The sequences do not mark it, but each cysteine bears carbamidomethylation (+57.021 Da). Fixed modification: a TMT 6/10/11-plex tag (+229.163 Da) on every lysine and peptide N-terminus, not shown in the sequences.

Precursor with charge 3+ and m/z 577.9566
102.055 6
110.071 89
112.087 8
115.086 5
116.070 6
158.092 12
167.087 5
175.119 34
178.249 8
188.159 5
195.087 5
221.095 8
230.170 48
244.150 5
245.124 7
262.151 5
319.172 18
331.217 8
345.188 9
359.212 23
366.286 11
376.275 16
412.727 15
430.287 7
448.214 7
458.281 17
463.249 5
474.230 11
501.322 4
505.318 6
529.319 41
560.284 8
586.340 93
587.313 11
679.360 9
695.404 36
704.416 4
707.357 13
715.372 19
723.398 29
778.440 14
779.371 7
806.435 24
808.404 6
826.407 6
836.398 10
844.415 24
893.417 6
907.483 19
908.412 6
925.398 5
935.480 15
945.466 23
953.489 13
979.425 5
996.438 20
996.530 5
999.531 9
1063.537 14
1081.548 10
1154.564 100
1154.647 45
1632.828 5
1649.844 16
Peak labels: 175.119 y1 +R, 262.151 y2 +S, 779.371 y6, 908.412 y7 +E, 359.212 b1 +E, 458.281 b2 +V, 529.319 b3 +A, 586.340 b4 +G, 723.398 b5 +H, 412.727 b6^2 +T, 953.489 b7 +E, 1081.548 b8 +Q, 158.092 y1-NH3, 245.124 y2-NH3, 345.188 y3-CH4SO, 474.230 y4-CH4SO, 587.313 y5-CH4SO, 715.372 y6-CH4SO, 844.415 y7-CH4SO, 945.466 y8-CH4SO, 806.435 b6-H2O, 935.480 b7-H2O, 1063.537 b8-H2O, 331.217 a1, 430.287 a2, 501.322 a3, 695.404 a5, 195.087 internal GH, 102.055 immonium E, 110.071 immonium H, 112.087 immonium R-NH3, 230.170 whole tag
Candidates:
1. EVAGHTEQLQ[Deamidated]M[Oxidation]SR | 0.95
Modified residues: deamidation on Q10 and oxidation on M11
Molecular formula: C68[13C]4H119N20[15N]O26S
Bond coverage: 10 of 12
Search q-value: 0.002
Protein: Keratin, type I cytoskeletal 19 (KRT19, P08727)
Organism: Homo sapiens
Neutral mass: 1730.848 Da
Order taken from the database: L9-M11

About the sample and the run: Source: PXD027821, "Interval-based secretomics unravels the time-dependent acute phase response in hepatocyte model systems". The sample was taken from Homo sapiens. The sample: material: secretome (cell culture supernatant). Proteolysis was carried out with trypsin. The instrument in this experiment was Q Exactive.